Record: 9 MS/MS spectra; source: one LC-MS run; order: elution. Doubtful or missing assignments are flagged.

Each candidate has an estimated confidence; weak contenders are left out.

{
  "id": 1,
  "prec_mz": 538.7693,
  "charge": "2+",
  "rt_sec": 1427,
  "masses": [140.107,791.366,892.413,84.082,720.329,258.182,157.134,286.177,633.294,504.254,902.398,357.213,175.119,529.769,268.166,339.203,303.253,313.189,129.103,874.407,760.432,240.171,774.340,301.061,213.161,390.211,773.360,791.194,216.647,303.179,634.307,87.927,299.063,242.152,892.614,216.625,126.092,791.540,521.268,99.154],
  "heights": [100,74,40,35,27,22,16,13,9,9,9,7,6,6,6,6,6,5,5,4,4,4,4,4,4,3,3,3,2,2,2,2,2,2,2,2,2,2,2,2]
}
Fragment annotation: 157.13 (a1) | 175.12 (y1) | 258.18 (a2) | 268.17 (b2-H2O) | 286.18 (b2) | 303.18 (y2) | 339.20 (b3-H2O) | 357.21 (b3) | 390.21 (y3) | 504.25 (y4) | 529.77 (p-H2O++) | 633.29 (y5) | 720.33 (y6) | 773.36 (y7-H2O) | 774.34 (y7-NH3) | 791.37 (y7) | 874.41 (y8-H2O) | 892.41 (y8)
Peptide: K[+56.0262]TASENSQR
How sure: 0.85
Intensity explained: 56% | Bonds covered: 8 of 8 | Source protein: Inhibitor of nuclear factor kappa-B kinase-interacting protein (IKBIP, Q70UQ0) | Residues the ladder does not order: none

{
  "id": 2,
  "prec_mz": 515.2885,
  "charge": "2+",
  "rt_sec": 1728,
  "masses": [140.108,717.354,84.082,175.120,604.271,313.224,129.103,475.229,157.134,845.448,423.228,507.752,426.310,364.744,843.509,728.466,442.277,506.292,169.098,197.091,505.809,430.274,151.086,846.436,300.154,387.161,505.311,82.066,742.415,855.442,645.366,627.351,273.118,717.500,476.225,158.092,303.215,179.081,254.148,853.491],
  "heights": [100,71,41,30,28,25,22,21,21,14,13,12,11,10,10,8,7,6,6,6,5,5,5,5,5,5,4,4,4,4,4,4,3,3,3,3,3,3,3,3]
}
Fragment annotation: no ion series assigned
Peptide: no reliable match

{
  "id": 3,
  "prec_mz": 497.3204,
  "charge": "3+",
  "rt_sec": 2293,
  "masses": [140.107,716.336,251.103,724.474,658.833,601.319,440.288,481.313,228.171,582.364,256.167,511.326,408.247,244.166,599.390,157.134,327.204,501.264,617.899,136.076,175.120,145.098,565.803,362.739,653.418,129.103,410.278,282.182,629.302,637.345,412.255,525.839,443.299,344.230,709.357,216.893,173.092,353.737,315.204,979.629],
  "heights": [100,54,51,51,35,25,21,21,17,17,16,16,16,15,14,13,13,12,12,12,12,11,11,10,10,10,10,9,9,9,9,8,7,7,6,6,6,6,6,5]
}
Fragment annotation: 129.10 (y1-H2O) | 228.17 (b2) | 256.17 (y5++) | 282.18 (b3-NH3) | 315.20 (y3) | 412.26 (y4) | 511.33 (y5)
Peptide: KVAVPKKPEVPPAK at M+2
How sure: 0.45

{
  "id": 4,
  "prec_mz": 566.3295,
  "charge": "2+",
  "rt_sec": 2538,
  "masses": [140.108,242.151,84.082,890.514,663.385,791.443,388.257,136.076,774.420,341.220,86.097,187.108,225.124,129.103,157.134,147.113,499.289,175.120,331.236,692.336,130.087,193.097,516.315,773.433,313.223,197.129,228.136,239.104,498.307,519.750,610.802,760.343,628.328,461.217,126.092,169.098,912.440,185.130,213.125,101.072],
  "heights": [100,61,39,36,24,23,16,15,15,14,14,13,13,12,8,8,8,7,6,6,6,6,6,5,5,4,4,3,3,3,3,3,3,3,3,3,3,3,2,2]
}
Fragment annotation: 84.08 (K-NH3 immonium) | 101.07 (Q immonium) | 129.10 (y1-H2O) | 130.09 (y1-NH3) | 147.11 (y1) | 225.12 (b2-NH3) | 228.14 (int(VQ)) | 242.15 (b2) | 313.22 (a3) | 331.24 (y2) | 341.22 (b3) | 388.26 (y3) | 461.22 (int(QFQG)) | 498.31 (y4-H2O) | 499.29 (y4-NH3) | 516.32 (y4) | 663.39 (y5) | 774.42 (y6-NH3) | 791.44 (y6) | 890.51 (y7)
Peptide: GK[+56.0262]VQFQGK[+56.0262]K
How sure: 0.90
Intensity explained: 59% | Bonds covered: 7 of 8 | Source protein: Lupus La protein (SSB, P05455) | Residues the ladder does not order: G1-K2

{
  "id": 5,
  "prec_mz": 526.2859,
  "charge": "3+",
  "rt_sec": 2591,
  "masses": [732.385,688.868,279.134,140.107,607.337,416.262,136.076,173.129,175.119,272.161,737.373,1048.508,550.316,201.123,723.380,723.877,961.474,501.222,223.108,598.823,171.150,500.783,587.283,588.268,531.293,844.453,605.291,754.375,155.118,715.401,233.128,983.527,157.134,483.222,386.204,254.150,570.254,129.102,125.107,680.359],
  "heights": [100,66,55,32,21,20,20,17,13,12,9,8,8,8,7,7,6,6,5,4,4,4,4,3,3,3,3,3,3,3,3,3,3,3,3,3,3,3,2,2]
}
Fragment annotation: 136.08 (Y immonium) | 173.13 (a2) | 175.12 (y1) | 201.12 (b2) | 416.26 (y3) | 500.78 (y7++) | 531.29 (y4) | 550.32 (y8++) | 598.82 (y9-NH3++) | 607.34 (y9++) | 680.36 (y10-NH3++) | 688.87 (y10++) | 723.38 (y11-H2O++) | 723.88 (y11-NH3++) | 732.39 (y11++) | 844.45 (y6) | 983.53 (y7-NH3)
Peptide: LSYNVREK[+56.0262]DIQR
How sure: 0.90
Intensity explained: 63% | Bonds covered: 9 of 11 | Source protein: Serine/arginine-rich splicing factor 6 (SRSF6, Q13247) | Residues the ladder does not order: E7-K8, I10-Q11

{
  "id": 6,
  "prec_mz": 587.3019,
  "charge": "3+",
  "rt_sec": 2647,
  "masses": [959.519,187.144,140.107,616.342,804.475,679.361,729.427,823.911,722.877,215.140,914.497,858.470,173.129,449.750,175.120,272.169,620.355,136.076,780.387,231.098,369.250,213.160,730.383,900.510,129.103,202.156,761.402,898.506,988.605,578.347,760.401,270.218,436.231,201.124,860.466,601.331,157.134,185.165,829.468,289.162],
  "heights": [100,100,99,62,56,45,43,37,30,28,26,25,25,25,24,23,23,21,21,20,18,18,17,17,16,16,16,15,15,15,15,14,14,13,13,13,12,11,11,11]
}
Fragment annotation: 173.13 (a2) | 175.12 (y1) | 201.12 (b2) | 272.17 (y2) | 601.33 (y5) | 679.36 (y11++) | 722.88 (y12++) | 730.38 (y6) | 780.39 (y13++) | 823.91 (y14++) | 858.47 (y7)
Peptide: LSDSPSMK[+56.0262]KESELPR
How sure: 0.45
Next best: LSDSPSMKK[+56.0262]ESELPR [0.35]
These differ only in where the modification sits.
Source protein: Polymerase delta-interacting protein 3 (POLDIP3, Q9BY77)

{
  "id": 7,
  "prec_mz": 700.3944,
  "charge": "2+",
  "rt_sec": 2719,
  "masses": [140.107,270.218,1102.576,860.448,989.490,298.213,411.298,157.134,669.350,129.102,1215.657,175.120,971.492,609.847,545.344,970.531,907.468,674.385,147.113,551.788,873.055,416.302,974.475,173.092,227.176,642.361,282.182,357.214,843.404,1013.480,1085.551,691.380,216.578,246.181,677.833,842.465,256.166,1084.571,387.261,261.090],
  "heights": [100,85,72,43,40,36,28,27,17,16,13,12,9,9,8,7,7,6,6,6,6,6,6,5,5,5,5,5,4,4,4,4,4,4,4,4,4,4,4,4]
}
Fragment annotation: 129.10 (y1-H2O) | 147.11 (y1) | 157.13 (a1) | 227.18 (int(LL)) | 270.22 (a2) | 298.21 (b2) | 411.30 (b3) | 416.30 (y3) | 545.34 (y4) | 551.79 (y9++) | 674.39 (y5) | 860.45 (y7) | 989.49 (y8) | 1084.57 (y9-H2O) | 1085.55 (y9-NH3) | 1102.58 (y9) | 1215.66 (y10)
Peptide: K[+56.0262]LLEGEEERLK
How sure: 0.90
Intensity explained: 64% | Bonds covered: 8 of 10 | Residues the ladder does not order: G5-E6, R9-L10

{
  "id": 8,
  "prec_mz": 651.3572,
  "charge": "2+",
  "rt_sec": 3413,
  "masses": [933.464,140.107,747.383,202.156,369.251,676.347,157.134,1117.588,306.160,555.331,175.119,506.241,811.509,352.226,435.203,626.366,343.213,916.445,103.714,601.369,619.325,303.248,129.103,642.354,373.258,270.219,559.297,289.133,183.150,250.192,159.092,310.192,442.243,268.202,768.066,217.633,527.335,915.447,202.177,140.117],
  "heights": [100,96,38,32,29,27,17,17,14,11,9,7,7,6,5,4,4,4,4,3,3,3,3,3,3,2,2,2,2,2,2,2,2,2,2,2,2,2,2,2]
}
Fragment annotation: 157.13 (a1) | 159.09 (W immonium) | 175.12 (y1) | 289.13 (y2-NH3) | 306.16 (y2) | 352.23 (b2-NH3) | 369.25 (b2) | 435.20 (y3) | 442.24 (int(K[+56.0262]WA)) | 506.24 (y4) | 527.34 (a3) | 555.33 (b3) | 559.30 (y9++) | 619.33 (y5) | 626.37 (b4) | 642.35 (p-H2O++) | 676.35 (y6) | 747.38 (y7) | 915.45 (y8-H2O) | 916.45 (y8-NH3) | 933.46 (y8) | 1117.59 (y9)
Peptide: K[+56.0262]K[+56.0262]WAGLAEMR
How sure: 0.80
Next best: [+56.0262]-KK[+56.0262]WAGLAEMR [0.10]
These differ only in where the modification sits.
Source protein: Ubiquitin thioesterase otulin (OTULIN, Q96BN8)

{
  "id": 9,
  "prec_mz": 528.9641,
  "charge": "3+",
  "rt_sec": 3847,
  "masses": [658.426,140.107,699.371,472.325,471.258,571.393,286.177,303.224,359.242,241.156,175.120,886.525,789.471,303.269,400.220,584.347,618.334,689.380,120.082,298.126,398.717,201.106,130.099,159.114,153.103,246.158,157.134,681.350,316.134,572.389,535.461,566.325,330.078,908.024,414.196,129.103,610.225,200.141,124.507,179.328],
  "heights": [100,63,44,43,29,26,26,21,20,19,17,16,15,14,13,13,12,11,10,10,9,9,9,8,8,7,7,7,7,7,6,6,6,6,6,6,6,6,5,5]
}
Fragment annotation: 175.12 (y1) | 246.16 (y2) | 286.18 (b2) | 298.13 (int(PMS-H2O)) | 316.13 (int(PMS)) | 359.24 (y3) | 398.72 (b7++) | 400.22 (b3) | 471.26 (b4) | 472.33 (y4) | 566.33 (b5-H2O) | 571.39 (y5) | 584.35 (b5) | 658.43 (y6) | 681.35 (b6-H2O) | 699.37 (b6) | 789.47 (y7) | 886.53 (y8)
Peptide: TK[+56.0262]NALDPMSVLLAR
How sure: 0.80

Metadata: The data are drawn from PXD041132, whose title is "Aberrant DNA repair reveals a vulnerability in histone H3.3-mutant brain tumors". Taxonomy: Homo sapiens. Sample details: strain: U2OS; material: cells (histone gel bands from total extract). Proteins were digested with trypsin. Instrument: Q Exactive HF; fragmentation: HCD.